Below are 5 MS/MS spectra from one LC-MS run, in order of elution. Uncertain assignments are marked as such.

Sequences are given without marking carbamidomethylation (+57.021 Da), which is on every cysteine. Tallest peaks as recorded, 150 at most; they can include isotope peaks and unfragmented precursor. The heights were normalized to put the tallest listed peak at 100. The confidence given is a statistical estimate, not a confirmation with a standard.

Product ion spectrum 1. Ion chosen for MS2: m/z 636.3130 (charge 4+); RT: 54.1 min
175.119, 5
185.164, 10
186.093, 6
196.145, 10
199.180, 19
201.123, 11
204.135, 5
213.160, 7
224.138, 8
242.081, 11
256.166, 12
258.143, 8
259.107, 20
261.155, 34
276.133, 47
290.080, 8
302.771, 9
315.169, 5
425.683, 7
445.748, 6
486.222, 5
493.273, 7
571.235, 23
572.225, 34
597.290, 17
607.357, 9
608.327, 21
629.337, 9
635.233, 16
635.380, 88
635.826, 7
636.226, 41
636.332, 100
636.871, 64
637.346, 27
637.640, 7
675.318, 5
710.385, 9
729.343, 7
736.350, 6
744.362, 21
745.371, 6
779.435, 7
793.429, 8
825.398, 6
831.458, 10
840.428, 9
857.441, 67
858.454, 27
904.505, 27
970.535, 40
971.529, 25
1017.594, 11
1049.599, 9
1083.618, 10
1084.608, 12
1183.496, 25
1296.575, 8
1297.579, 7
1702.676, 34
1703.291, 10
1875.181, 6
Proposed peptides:
  FQIIEHQDGTCELIIDRPDNK with an M+1 precursor (low)
  FQIIEHQ(+0.98)DGTCELIIDRPDNK (low)
Source protein: Stretchin-Mlck, isoform R (Strn-Mlck, A1ZA73)
Explained peaks under the best match: 259.107 [b2-NH3] | 261.155 [y2] | 276.133 [b2] | 315.169 [y5^2] | 493.273 [internal-IIEH] | 629.337 [y5] | 744.362 [y6] | 745.371 [y6 13C] | 840.428 [y7-NH3] | 857.441 [y7] | 970.535 [y8] | 1083.618 [y9]

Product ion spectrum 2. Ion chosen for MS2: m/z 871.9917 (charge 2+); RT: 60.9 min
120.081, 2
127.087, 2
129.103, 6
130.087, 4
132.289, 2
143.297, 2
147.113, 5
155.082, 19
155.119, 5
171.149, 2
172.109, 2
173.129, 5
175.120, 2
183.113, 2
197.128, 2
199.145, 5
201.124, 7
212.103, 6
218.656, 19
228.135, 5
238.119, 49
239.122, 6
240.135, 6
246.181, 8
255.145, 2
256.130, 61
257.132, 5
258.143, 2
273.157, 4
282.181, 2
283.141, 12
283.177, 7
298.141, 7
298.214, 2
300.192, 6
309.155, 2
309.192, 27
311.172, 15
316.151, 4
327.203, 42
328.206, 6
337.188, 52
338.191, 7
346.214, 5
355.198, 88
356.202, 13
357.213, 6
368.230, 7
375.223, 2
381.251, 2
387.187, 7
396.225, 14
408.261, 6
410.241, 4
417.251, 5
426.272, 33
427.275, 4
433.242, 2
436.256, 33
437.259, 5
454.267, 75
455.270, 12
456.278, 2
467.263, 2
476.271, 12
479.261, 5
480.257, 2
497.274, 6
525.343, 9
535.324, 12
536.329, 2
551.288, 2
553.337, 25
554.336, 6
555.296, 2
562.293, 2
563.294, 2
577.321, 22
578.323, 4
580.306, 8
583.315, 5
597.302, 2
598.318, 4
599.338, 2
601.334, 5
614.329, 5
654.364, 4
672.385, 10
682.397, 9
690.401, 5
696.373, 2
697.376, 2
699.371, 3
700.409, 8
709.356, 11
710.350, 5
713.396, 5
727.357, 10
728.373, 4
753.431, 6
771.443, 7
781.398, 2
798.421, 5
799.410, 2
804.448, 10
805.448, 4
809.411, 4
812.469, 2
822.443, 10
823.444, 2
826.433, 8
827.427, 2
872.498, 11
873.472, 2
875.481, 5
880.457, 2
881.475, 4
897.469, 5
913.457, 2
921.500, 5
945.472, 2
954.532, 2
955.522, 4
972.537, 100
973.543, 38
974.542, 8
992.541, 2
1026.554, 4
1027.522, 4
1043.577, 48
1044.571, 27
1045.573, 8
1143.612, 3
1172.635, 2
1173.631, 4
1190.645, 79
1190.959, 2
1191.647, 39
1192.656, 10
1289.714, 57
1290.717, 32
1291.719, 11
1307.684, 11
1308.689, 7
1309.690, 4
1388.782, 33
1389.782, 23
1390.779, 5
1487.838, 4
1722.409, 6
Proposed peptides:
  PGTVVVFAPANITTEVK (very high)
Mods: none
Error: +4.2 ppm
Share of listed intensity explained: 79%
Source protein: Elongation factor 1-alpha 1 (eEF1alpha1, P08736)
Explained peaks: 120.081 [immonium F] | 127.087 [a2] | 129.103 [y1-H2O] | 130.087 [y1-NH3] | 147.113 [y1] | 155.082 [b2] | 171.149 [internal-VV-CO] | 173.129 [internal-TV-CO] | 183.113 [internal-TV-H2O] | 199.145 [internal-VV] | 201.124 [internal-TV] | 228.135 [a3] | 238.119 [b3-H2O] | 239.122 [b3-H2O 13C] | 240.135 [internal-APA] | 246.181 [y2] | 256.130 [b3] | 257.132 [b3 13C] | 258.143 [internal-GTV] | 282.181 [internal-TVV-H2O] | 283.141 [internal-PAN] | 298.214 [internal-VVV] | 300.192 [internal-TVV] | 327.203 [a4] | 328.206 [a4 13C] | 337.188 [b4-H2O] | 338.191 [b4-H2O 13C] | 346.214 [internal-VVF] | 355.198 [b4] | 356.202 [b4 13C] | 357.213 [y3-H2O] | 375.223 [y3] | 396.225 [internal-PANI] | 417.251 [internal-VVFA] | 426.272 [a5] | 427.275 [a5 13C] | 436.256 [b5-H2O] | 437.259 [b5-H2O 13C] | 454.267 [b5] | 455.270 [b5 13C] | 456.278 [b5 13C2] | 476.271 [y4] | 497.274 [internal-PANIT] | 525.343 [a6] | 535.324 [b6-H2O] | 536.329 [b6-H2O 13C] | 553.337 [b6] | 554.336 [b6 13C] | 577.321 [y5] | 578.323 [y5 13C] | 598.318 [internal-PANITT] | 682.397 [b7-H2O] | 690.401 [y6] | 700.409 [b7] | 753.431 [b8-H2O] | 771.443 [b8] | 804.448 [y7] | 805.448 [y7 13C] | 875.481 [y8] | 954.532 [y9-H2O] | 972.537 [y9] | 973.543 [y9 13C] | 974.542 [y9 13C2] | 1026.554 [y10-NH3] | 1043.577 [y10] | 1044.571 [y10 13C] | 1045.573 [y10 13C2] | 1172.635 [y11-H2O] | 1190.645 [y11] | 1191.647 [y11 13C] | 1192.656 [y11 13C2] | 1289.714 [y12] | 1290.717 [y12 13C] | 1291.719 [y12 13C2] | 1388.782 [y13] | 1389.782 [y13 13C] | 1390.779 [y13 13C2] | 1487.838 [y14]

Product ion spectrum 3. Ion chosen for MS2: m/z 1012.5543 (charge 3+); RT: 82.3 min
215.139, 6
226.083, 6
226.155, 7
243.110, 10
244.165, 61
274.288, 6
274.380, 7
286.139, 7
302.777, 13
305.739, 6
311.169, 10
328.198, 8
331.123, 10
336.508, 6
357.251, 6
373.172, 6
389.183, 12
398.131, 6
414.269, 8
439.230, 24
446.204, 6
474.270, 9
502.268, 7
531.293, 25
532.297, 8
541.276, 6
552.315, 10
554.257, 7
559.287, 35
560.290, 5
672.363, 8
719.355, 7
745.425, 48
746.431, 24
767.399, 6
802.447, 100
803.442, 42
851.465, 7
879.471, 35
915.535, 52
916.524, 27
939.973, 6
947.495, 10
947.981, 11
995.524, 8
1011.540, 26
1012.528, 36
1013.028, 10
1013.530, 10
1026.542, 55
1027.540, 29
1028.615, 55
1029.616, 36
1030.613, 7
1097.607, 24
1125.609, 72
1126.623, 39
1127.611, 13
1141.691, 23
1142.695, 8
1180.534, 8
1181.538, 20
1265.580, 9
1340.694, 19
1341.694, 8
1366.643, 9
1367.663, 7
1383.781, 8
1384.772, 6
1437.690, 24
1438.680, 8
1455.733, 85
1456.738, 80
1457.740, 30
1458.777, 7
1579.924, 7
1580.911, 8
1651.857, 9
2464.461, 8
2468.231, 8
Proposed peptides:
  AYLRDFLFVSQDPVNQLLLGPAYGIPK with an M+1 precursor (very high)
Mods: none
Share of listed intensity explained: 66%
Source protein: acetyl-CoA C-acyltransferase (Mtpbeta, O77466)
Explained peaks: 226.155 [y2-H2O] | 243.110 [internal-NQ] | 244.165 [y2] | 311.169 [internal-PVN] | 331.123 [internal-SQD] | 357.251 [y3] | 389.183 [internal-GPAY] | 414.269 [y4] | 439.230 [internal-PVNQ] | 502.268 [internal-PAYGI] | 552.315 [internal-PVNQL] | 719.355 [b12-H2O^2] | 745.425 [y7] | 746.431 [y7 13C] | 802.447 [y8] | 879.471 [b7] | 915.535 [y9] | 947.495 [b16^2] | 995.524 [b17-NH3^2] | 1026.542 [b8] | 1027.540 [b8 13C] | 1028.615 [y10] | 1029.616 [y10 13C] | 1030.613 [y10 13C2] | 1125.609 [b9] | 1141.691 [y11] | 1142.695 [y11 13C] | 1340.694 [b11] | 1341.694 [b11 13C] | 1383.781 [y13] | 1384.772 [y13 13C] | 1437.690 [b12-H2O] | 1455.733 [b12] | 1456.738 [b12 13C] | 1457.740 [b12 13C2] | 1579.924 [y15] | 1651.857 [b14]

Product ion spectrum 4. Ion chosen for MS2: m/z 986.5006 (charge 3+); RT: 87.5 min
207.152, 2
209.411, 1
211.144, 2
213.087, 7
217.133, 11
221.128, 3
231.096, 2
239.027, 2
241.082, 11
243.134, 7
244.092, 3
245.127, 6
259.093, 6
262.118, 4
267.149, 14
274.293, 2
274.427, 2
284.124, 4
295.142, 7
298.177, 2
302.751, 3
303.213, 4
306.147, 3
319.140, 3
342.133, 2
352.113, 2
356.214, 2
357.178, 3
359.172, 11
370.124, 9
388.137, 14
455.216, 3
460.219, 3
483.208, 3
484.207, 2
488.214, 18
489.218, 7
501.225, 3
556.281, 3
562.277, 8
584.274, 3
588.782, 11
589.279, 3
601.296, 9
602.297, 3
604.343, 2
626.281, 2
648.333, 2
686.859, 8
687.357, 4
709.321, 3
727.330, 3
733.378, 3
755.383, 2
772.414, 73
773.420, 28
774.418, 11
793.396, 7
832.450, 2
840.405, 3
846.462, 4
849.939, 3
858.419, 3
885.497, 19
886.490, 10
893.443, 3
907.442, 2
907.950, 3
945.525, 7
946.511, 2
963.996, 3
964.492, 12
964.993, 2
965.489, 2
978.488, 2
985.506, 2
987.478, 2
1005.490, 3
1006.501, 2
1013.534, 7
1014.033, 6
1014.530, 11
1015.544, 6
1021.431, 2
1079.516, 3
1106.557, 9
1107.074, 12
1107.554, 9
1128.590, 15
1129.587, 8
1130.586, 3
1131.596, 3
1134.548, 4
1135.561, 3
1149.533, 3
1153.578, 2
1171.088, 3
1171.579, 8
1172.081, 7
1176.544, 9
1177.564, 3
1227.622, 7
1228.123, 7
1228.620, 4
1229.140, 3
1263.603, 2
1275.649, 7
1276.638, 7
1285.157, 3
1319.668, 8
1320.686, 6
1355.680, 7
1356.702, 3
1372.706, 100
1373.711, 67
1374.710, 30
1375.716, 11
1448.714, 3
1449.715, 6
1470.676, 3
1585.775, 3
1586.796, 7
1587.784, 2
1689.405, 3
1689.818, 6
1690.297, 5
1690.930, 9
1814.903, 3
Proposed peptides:
  EEEILEWVIDLHESTADVIESVDRK with an M+3 precursor (very high)
Mods: none
Share of listed intensity explained: 20%
Source protein: Hulk, isoform F (hlk, E1JGY6)
Explained peaks: 231.096 [a2] | 241.082 [b2-H2O] | 259.093 [b2] | 303.213 [y2] | 370.124 [b3-H2O] | 388.137 [b3] | 483.208 [b4-H2O] | 484.207 [b4-H2O 13C] | 501.225 [b4] | 604.343 [y5] | 733.378 [y6] | 793.396 [y14^2] | 846.462 [y7] | 849.939 [y15^2] | 907.442 [y16^2] | 907.950 [y16^2 13C] | 945.525 [y8] | 963.996 [y17^2] | 964.492 [y17^2 13C] | 964.993 [y17^2 13C2] | 965.489 [y17^2 13C3] | 1005.490 [b17^2] | 1013.534 [y18^2] | 1014.033 [y18^2 13C] | 1014.530 [y18^2 13C2] | 1106.557 [y19^2] | 1171.088 [y20^2] | 1227.622 [y21^2] | 1228.123 [y21^2 13C] | 1228.620 [y21^2 13C2] | 1275.649 [y22-NH3^2] | 1319.668 [y12] | 1448.714 [y13] | 1449.715 [y13 13C] | 1585.775 [y14]

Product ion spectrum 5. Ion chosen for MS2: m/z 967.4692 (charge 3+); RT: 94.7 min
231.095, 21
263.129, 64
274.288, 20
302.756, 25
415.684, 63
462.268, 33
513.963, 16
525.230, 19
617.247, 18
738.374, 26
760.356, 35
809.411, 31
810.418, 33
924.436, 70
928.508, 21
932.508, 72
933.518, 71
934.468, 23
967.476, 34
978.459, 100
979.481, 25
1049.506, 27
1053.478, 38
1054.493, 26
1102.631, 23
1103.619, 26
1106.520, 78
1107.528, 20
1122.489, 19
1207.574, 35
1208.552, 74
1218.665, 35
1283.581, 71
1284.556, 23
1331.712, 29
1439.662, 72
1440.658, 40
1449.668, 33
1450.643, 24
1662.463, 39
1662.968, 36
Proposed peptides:
  SLM(+15.99)SGEEFDVLIIGGGATGAGCALDSVTR with an M+1 precursor (low)
Explained peaks: 462.268 [y4] | 978.459 [y9] | 1049.506 [y10] | 1106.520 [y11] | 1107.528 [y11 13C] | 1207.574 [y12] | 1449.668 [y16]

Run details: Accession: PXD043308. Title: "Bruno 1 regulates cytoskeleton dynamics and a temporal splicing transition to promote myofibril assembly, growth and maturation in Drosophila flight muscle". Species: Drosophila melanogaster. The study examines how the CELF family RNA-binding protein Bruno 1 (Bru1) controls myofibril assembly, growth and maturation and a developmental splicing transition in Drosophila indirect flight muscle. Whole-proteome label-free mass spectrometry compared control (w1118) and bru1 mutant (bru1M2) flight muscle at 72 h after puparium formation and in 1-day adults, with 4 biological replicates per genotype, alongside mRNA-Seq. Peptides were generated by digestion with trypsin. For these measurements the instrument was Q Exactive HF and fragmentation was done by HCD.